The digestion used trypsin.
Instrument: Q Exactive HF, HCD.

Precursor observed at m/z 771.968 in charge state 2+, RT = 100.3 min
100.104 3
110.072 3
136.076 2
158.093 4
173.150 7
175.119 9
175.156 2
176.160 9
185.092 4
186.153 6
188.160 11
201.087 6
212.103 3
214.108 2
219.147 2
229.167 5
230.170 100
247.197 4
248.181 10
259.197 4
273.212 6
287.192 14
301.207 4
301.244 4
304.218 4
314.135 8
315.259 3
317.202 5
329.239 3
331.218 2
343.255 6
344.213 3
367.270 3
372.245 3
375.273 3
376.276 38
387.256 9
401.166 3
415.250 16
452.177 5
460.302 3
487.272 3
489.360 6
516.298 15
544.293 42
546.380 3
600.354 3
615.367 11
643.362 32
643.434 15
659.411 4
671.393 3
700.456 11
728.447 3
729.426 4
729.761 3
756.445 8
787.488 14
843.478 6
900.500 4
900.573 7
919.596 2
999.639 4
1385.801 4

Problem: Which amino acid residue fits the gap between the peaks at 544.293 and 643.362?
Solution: gap=99.069; residue=valine (V); residue mass=99.068

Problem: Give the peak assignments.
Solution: {"int(GPG)": 212.10, "whole tag": 230.17, "a1": 259.20, "b1": 287.19, "y1": 376.28, "a2": 387.26, "b2": 415.25, "y2": 489.36, "a3": 516.30, "b3": 544.29, "y3": 546.38, "a4": 615.37, "b4": 643.36, "y4": 643.43, "y5": 700.46, "a5": 728.45, "b5": 756.45, "y6": 787.49, "b6": 843.48, "b7": 900.50, "y7": 900.57, "y8": 999.64}

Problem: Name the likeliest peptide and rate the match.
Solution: [+229.1629]-GQEVISGPGLK[+229.1629] [99%]

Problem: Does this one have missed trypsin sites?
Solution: None present.

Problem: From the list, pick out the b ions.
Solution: b1, b2, b3, b4, b5, b6 and b7.

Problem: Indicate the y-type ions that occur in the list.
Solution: y1, y2, y3, y4, y5, y6, y7 and y8.

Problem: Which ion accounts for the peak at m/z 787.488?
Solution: Peak at m/z 787.488, assigned y6: the last 6 residues (SGPGLK), charge 1+.